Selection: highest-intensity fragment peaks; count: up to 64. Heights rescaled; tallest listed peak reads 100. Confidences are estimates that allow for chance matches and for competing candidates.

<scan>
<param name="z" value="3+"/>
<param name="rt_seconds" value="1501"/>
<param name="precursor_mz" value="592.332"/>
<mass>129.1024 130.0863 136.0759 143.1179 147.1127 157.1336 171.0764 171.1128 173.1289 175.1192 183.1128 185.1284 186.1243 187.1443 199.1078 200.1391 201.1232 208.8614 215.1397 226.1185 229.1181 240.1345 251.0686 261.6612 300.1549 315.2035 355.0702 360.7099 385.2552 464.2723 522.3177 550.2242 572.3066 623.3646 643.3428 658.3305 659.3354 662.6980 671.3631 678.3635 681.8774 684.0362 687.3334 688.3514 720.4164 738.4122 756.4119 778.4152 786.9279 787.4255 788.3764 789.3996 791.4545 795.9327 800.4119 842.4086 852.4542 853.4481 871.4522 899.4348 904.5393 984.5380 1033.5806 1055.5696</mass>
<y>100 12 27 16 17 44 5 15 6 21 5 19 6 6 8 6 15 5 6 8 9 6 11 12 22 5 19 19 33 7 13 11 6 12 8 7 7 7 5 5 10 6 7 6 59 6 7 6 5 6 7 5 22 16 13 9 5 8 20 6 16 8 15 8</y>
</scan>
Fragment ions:
175.1192 → y(1) +R
385.2552 → y(3) +PI
522.3177 → y(4) +H
261.6612 → y(4)(2+)
623.3646 → y(5) +T
720.4164 → y(6) +P
360.7099 → y(6)(2+)
791.4545 → y(7) +A
904.5393 → y(8) +L
1033.5806 → y(9) +E
681.8774 → y(12)(2+) +SNK
738.4122 → y(13)(2+) +L
795.9327 → y(14)(2+) +D
185.1284 → b(2) +AL
300.1549 → b(3) +D
871.4522 → b(8)
984.5380 → b(9) +L
1055.5696 → b(10) +A
786.9279 → y(14)-18(2+)
787.4255 → y(14)-17(2+)
853.4481 → b(8)-18
157.1336 → a(2)
171.1128 → int(PT-28)
173.1289 → int(LS-28)
183.1128 → int(LS-18)
199.1078 → int(PT)
201.1232 → int(LS)
229.1181 → int(LD)
Call: ALDLSNKELAPTHPIR - confident
Calculated mass: 1773.9737 Da | Intensity explained: 53%

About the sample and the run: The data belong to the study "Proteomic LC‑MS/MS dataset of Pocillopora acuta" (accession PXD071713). This one is from Pocillopora acuta. Conditions of this sample: material: whole larvae (pool of 10); time: planula larva. Digestion protease: trypsin. Fragmentation was carried out by HCD, with Q Exactive HF as the instrument.